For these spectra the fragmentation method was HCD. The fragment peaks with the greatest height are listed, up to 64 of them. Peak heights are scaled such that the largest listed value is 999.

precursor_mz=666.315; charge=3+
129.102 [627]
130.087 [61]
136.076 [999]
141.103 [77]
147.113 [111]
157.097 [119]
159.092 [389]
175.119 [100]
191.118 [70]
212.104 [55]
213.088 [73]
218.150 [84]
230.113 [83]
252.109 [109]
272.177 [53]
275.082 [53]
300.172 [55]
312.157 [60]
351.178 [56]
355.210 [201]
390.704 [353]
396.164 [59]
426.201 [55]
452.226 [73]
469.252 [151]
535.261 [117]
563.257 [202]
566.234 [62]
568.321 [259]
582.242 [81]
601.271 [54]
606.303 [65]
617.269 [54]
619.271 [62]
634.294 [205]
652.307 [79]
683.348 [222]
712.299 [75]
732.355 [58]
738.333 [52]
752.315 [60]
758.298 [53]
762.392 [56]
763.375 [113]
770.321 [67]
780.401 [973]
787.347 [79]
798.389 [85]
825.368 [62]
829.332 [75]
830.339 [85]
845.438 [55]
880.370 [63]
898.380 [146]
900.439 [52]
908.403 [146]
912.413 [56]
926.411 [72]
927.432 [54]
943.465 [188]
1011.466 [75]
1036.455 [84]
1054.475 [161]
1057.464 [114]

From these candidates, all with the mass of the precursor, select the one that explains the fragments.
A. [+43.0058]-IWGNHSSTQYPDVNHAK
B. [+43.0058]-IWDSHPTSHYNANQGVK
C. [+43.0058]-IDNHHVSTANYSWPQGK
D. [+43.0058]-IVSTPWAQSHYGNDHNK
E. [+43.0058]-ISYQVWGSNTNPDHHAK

The answer is A.

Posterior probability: 99%
Peak identities: a1 (129.102), y1-NH3 (130.087), immonium Y (136.076), y1 (147.113), b1 (157.097), immonium W (159.092), internal TQ-H2O (212.104), internal PD (213.088), y2 (218.150), internal TQ (230.113), internal NH (252.109), internal PDV (312.157), internal VNH (351.178), y3 (355.210), y7 2+ (390.704), internal GNHS (396.164), internal PDVN (426.201), y4-NH3 (452.226), y4 (469.252), internal PDVNH (563.257), y5 (568.321), internal PDVNHA (634.294), y6 (683.348), b6 (738.333), y7-H2O (762.392), y7-NH3 (763.375), y7 (780.401), b7 (825.368), b8-H2O (908.403), y16-NH3 2+ (912.413), b8 (926.411), y8 (943.465), b9-H2O (1036.455), b9 (1054.475)